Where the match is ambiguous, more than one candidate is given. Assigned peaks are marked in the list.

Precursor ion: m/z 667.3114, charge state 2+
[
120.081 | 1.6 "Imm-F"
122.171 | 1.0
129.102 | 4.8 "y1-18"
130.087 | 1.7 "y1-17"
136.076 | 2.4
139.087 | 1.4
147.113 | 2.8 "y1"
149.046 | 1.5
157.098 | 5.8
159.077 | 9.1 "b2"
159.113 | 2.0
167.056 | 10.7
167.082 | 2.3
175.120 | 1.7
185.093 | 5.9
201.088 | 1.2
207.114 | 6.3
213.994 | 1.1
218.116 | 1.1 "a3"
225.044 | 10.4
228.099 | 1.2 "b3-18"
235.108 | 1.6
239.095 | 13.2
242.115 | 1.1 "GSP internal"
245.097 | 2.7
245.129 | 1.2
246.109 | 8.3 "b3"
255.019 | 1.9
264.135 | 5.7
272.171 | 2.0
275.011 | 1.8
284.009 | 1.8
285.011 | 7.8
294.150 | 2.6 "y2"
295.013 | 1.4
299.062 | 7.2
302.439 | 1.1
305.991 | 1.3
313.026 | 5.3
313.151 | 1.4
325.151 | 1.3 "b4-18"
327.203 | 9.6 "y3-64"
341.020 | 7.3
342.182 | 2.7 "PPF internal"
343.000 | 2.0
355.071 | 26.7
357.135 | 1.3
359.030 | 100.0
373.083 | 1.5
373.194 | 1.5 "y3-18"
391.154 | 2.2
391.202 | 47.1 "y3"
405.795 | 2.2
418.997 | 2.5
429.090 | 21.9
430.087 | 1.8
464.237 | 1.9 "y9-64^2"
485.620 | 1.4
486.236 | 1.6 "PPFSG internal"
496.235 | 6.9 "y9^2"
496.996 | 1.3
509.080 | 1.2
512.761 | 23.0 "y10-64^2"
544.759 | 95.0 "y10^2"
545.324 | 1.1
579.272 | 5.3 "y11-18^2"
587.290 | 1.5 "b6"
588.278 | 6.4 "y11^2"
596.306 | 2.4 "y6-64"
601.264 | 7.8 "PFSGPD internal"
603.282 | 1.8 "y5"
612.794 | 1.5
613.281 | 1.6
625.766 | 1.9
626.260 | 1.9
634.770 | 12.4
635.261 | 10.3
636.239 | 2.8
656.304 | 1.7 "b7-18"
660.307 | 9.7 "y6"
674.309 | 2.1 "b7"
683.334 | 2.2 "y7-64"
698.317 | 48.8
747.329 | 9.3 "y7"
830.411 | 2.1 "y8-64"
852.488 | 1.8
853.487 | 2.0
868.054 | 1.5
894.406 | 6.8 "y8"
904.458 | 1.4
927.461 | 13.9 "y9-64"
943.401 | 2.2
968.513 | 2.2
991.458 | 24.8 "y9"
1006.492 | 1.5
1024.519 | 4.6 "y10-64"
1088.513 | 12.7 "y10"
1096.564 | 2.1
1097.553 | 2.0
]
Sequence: TGSPPFSGPDPM[Oxidation]K
Confidence: 0.99
Molecular formula: C58H88N14O20S
Theoretical neutral mass: 1332.6020 Da
Precursor mass error: +4.7 ppm
Intensity explained: 47%
Observed mass: 1332.608 Da
Order taken from the database: T1-G2, P9-D10

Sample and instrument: Sample source (organism): Homo sapiens. The data were collected using HCD fragmentation.